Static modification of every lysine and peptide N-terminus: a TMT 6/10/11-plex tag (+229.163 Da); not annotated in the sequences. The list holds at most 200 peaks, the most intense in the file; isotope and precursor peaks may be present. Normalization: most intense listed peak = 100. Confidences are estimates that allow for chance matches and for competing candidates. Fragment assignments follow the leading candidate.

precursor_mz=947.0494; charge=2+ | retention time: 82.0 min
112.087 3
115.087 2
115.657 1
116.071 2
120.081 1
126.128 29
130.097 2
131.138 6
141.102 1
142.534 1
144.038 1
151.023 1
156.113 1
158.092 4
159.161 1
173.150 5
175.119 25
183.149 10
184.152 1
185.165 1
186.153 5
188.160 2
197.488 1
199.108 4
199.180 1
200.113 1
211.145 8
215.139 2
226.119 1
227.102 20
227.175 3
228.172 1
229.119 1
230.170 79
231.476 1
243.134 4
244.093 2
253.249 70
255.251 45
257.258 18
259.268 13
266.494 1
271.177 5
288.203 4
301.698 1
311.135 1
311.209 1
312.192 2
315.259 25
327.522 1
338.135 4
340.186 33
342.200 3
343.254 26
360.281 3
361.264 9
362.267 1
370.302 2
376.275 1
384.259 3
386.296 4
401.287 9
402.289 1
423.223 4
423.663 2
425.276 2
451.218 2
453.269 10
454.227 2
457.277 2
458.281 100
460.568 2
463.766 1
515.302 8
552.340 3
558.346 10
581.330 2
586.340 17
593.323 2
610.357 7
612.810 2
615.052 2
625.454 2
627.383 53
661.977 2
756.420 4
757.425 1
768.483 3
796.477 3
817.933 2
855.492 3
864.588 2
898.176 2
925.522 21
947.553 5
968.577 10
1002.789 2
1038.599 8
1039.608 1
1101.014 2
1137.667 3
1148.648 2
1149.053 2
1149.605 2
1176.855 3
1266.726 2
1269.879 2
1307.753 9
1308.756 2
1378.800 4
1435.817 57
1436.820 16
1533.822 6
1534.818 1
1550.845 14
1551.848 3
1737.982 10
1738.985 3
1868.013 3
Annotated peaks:
  175.119 y1
  288.203 y2
  401.287 y3
  627.383 y5
  756.420 y6
  855.492 y7
  968.577 y8
  1307.753 y11
  1378.800 y12
  1435.817 y13
  1550.845 y14
  343.254 b1
  458.281 b2
  515.302 b3
  586.340 b4
  796.477 b6
  925.522 b7
  1038.599 b8
  1137.667 b9
  158.092 y1-NH3
  271.177 y2-NH3
  384.259 y3-NH3
  610.357 y5-NH3
  1533.822 y14-NH3
  315.259 a1
  558.346 a4
  768.483 a6
  183.149 int(PI-CO)
  199.108 int(EP-CO)
  199.180 int(IL-CO)
  211.145 int(PI)
  215.139 int(IE-CO)
  226.119 int(GAP)
  227.102 int(EP)
  227.175 int(IL)
  229.119 int(VE)
  243.134 int(IE)
  244.093 int(N(+0.98)GA)
  340.186 int(PIE)
  342.200 int(ELV)
  453.269 int(PIEL)
  552.340 int(PIELV)
  112.087 immonium R-NH3
  230.170 cleaved tag
  126.128 reporter ion
  131.138 reporter ion
  184.152 int(PI-CO) isotope
  200.113 int(EP-CO) isotope
  402.289 y3 isotope
  757.425 y6 isotope
  1039.608 b8 isotope
  1308.756 y11 isotope
  1436.820 y13 isotope
  1534.818 y14-NH3 isotope
  1551.848 y14 isotope
Interpretation: IN(+0.98)GAPIELVEPEILR (prob. 99%)
Mods: deamidation on N2
Molecular formula: C83[13C]4H146N19[15N]O26
Monoisotopic mass: 1892.0822 Da
Explained intensity: 71%
Protein: 40S ribosomal protein S16 (KIW84_010238, A0A9D4YMT2)
Observed mass: 1892.084 Da
Order not shown by the fragments: P5-I6, P11-E12

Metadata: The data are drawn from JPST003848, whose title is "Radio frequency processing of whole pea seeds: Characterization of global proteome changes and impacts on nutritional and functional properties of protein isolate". In terms of species, the sample is from Lathyrus oleraceus subsp. oleraceus. Recorded for this sample: material: seed protein isolate. Cleaved with trypsin. What were the spectra measured on? Q Exactive.